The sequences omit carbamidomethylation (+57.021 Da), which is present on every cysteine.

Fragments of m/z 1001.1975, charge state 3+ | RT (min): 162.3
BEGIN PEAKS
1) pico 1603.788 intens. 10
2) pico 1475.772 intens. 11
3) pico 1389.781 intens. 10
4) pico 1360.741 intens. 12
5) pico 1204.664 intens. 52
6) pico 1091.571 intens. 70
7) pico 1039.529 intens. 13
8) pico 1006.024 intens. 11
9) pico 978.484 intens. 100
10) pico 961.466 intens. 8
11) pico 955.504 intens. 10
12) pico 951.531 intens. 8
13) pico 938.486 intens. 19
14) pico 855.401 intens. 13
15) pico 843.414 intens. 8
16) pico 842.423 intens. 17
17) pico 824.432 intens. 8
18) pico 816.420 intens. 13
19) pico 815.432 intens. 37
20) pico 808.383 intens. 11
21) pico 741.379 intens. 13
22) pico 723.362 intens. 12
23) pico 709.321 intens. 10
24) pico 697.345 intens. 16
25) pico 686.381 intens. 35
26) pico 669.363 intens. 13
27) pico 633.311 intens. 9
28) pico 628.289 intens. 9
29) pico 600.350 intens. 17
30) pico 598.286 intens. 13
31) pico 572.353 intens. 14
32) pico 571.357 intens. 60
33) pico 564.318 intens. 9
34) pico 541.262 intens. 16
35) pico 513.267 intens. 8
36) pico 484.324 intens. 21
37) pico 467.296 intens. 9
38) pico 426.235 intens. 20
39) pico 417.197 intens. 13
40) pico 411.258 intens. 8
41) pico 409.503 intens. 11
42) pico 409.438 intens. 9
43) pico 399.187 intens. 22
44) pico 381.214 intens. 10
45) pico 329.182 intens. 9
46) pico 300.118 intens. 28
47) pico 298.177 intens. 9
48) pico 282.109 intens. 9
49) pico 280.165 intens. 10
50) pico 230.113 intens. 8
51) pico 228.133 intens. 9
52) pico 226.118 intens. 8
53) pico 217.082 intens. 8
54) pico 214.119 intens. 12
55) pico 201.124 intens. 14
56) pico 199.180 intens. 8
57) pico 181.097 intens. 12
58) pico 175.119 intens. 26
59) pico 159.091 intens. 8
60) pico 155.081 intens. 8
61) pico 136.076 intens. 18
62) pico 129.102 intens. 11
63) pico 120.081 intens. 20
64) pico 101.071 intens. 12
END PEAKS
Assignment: DTTVQTLTLQPTVQDGVIIYEDSPLVR
ID confidence: strong
Other contenders: -
Modified residues: none; Intensity explained: 69%; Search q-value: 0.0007; Source protein: ATPase dynein-related AAA domain-containing protein (DPMN_037582, A0A9D4MBL6); Position in protein: 47-73; Measured neutral mass: 3000.571 Da; Stretches of unproven order: D1-T2, T3-V4, Q5-Q14, G16-V17, P24-V26
Fragment ions:
BEGIN PEAKS
1) pico 1603.788 intens. 10 "?"
2) pico 1475.772 intens. 11 "y13"
3) pico 1389.781 intens. 10 "?"
4) pico 1360.741 intens. 12 "y12"
5) pico 1204.664 intens. 52 "y10"
6) pico 1091.571 intens. 70 "y9"
7) pico 1039.529 intens. 13 "?"
8) pico 1006.024 intens. 11 "y18-H2O^2"
9) pico 978.484 intens. 100 "y8"
10) pico 961.466 intens. 8 "y8-NH3"
11) pico 955.504 intens. 10 "b9-H2O"
12) pico 951.531 intens. 8 "?"
13) pico 938.486 intens. 19 "?"
14) pico 855.401 intens. 13 "?"
15) pico 843.414 intens. 8 "b8-NH3"
16) pico 842.423 intens. 17 "b8-H2O"
17) pico 824.432 intens. 8 "?"
18) pico 816.420 intens. 13 "?"
19) pico 815.432 intens. 37 "y7"
20) pico 808.383 intens. 11 "?"
21) pico 741.379 intens. 13 "b7-H2O"
22) pico 723.362 intens. 12 "?"
23) pico 709.321 intens. 10 "?"
24) pico 697.345 intens. 16 "?"
25) pico 686.381 intens. 35 "y6"
26) pico 669.363 intens. 13 "y6-NH3"
27) pico 633.311 intens. 9 "?"
28) pico 628.289 intens. 9 "b6-H2O"
29) pico 600.350 intens. 17 "?"
30) pico 598.286 intens. 13 "internal PTVQDG"
31) pico 572.353 intens. 14 "?"
32) pico 571.357 intens. 60 "y5"
33) pico 564.318 intens. 9 "?"
34) pico 541.262 intens. 16 "internal PTVQD"
35) pico 513.267 intens. 8 "?"
36) pico 484.324 intens. 21 "y4"
37) pico 467.296 intens. 9 "y4-NH3"
38) pico 426.235 intens. 20 "internal QPTV"
39) pico 417.197 intens. 13 "b4"
40) pico 411.258 intens. 8 "?"
41) pico 409.503 intens. 11 "?"
42) pico 409.438 intens. 9 "?"
43) pico 399.187 intens. 22 "b4-H2O"
44) pico 381.214 intens. 10 "?"
45) pico 329.182 intens. 9 "internal TVQ"
46) pico 300.118 intens. 28 "b3-H2O"
47) pico 298.177 intens. 9 "internal PTV"
48) pico 282.109 intens. 9 "?"
49) pico 280.165 intens. 10 "internal PTV-H2O"
50) pico 230.113 intens. 8 "internal QT"
51) pico 228.133 intens. 9 "internal VQ"
52) pico 226.118 intens. 8 "internal QP"
53) pico 217.082 intens. 8 "b2"
54) pico 214.119 intens. 12 "?"
55) pico 201.124 intens. 14 "internal TV"
56) pico 199.180 intens. 8 "?"
57) pico 181.097 intens. 12 "?"
58) pico 175.119 intens. 26 "y1"
59) pico 159.091 intens. 8 "?"
60) pico 155.081 intens. 8 "?"
61) pico 136.076 intens. 18 "imm. Y"
62) pico 129.102 intens. 11 "?"
63) pico 120.081 intens. 20 "?"
64) pico 101.071 intens. 12 "imm. Q"
END PEAKS

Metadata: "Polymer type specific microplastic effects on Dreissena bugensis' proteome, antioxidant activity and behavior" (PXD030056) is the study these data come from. Biological source: Dreissena rostriformis bugensis. Sample details: material: digestive gland. The digest was prepared with trypsin. MS used: Q Exactive HF-X.